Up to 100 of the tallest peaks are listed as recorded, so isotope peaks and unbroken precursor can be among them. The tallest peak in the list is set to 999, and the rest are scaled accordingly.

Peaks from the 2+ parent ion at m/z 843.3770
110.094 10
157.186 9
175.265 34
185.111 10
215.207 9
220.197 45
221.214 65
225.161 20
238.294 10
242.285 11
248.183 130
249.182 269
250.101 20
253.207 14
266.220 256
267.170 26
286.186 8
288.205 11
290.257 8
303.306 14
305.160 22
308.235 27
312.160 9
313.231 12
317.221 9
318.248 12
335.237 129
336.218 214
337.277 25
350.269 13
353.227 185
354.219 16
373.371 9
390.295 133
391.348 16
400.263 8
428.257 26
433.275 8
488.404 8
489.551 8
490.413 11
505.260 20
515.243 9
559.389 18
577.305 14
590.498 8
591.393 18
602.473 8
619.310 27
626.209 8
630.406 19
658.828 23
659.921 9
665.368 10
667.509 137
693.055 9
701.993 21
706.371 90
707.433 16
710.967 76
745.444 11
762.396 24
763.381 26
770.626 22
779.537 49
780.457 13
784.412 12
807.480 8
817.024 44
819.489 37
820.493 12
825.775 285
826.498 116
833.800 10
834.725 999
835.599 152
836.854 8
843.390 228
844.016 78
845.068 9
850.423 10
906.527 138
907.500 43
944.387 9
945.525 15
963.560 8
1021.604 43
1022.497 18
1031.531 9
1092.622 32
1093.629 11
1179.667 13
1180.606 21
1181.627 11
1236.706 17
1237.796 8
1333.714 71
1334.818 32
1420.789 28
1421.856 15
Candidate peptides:
1) QHSPGSADSLSNDSQR: 60%
Ion assignments: no ion series assigned

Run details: Recorded for this sample: run type: standard. Precursor fragmentation: HCD. Origin: chemical peptide synthesis.